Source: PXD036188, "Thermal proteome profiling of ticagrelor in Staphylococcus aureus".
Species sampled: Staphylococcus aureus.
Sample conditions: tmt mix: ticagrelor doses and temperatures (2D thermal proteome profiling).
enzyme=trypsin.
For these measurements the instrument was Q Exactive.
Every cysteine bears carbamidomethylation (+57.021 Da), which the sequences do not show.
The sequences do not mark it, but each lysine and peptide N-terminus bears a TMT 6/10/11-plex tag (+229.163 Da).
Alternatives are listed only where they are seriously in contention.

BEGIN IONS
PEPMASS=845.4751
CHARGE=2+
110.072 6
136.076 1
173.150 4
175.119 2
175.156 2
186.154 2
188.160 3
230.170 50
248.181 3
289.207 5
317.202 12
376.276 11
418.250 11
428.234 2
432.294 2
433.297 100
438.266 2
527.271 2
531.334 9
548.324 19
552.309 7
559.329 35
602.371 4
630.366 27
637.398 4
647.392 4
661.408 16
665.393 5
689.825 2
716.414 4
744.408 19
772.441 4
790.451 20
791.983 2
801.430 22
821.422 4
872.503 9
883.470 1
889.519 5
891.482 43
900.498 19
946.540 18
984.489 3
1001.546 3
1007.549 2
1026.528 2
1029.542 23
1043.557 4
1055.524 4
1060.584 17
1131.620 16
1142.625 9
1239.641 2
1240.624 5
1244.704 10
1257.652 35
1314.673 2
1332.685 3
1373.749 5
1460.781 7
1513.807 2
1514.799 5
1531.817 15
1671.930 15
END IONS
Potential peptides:
1. SELANGVEIDGK | 99%
PTMs: only the fixed ones
Monoisotopic mass: 1688.9351 Da
Precursor mass error: +0.3 ppm
Backbone bonds with an ion: 11 of 11
Measured neutral mass: 1688.936 Da
Residues whose order the peaks leave open: none
Peaks accounted for:
m/z 376.276: y(1)
m/z 433.297: y(2)
m/z 548.324: y(3)
m/z 661.408: y(4)
m/z 790.451: y(5)
m/z 889.519: y(6)
m/z 946.540: y(7)
m/z 1060.584: y(8)
m/z 1131.620: y(9)
m/z 1244.704: y(10)
m/z 1373.749: y(11)
m/z 317.202: b(1)
m/z 559.329: b(3)
m/z 630.366: b(4)
m/z 744.408: b(5)
m/z 801.430: b(6)
m/z 900.498: b(7)
m/z 1029.542: b(8)
m/z 1142.625: b(9)
m/z 1257.652: b(10)
m/z 1314.673: b(11)
m/z 772.441: y(5)-H2O
m/z 1043.557: y(8)-NH3
m/z 428.234: b(2)-H2O
m/z 883.470: b(7)-NH3
m/z 1239.641: b(10)-H2O
m/z 1240.624: b(10)-NH3
m/z 289.207: a(1)
m/z 418.250: a(2)
m/z 531.334: a(3)
m/z 602.371: a(4)
m/z 716.414: a(5)
m/z 872.503: a(7)
m/z 1001.546: a(8)
m/z 230.170: tag ion